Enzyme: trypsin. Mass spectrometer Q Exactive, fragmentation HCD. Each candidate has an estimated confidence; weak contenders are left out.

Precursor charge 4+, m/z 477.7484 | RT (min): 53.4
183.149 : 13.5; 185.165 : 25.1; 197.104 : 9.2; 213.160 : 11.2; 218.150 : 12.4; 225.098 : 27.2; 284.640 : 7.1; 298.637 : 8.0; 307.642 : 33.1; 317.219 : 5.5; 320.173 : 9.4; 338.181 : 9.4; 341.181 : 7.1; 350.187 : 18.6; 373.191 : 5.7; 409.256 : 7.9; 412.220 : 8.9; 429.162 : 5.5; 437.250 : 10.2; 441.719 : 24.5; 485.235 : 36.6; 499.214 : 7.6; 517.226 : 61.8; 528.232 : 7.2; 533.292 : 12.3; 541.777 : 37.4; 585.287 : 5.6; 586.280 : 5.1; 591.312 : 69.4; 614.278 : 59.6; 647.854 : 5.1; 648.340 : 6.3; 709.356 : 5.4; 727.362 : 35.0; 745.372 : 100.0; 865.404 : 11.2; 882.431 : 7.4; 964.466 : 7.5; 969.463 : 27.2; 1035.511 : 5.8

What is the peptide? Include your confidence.
- SDKGEPIVISHPDSEVAK - near certain

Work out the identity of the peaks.
y2	218.150
y3	317.219
y5	533.292
y7	745.372
y7++	373.191
y8	882.431
y8++	441.719
y9	969.463
y9++	485.235
y10++	541.777
y11++	591.312
y12++	647.854
b5	517.226
b6	614.278
b6++	307.642
b7	727.362
y8-NH3	865.404
b5-H2O	499.214
b6-H2O++	298.637
b7-H2O	709.356
a6	586.280
int(IV-CO)	185.165
int(SH-CO)	197.104
int(IV)	213.160
int(SH)	225.098
int(ISH-H2O)	320.173
int(ISH)	338.181
int(KGEP)	412.220
int(PDSE)	429.162
int(VISH)	437.250
int(PDSEV)	528.232

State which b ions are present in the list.
b5, b6 and b7.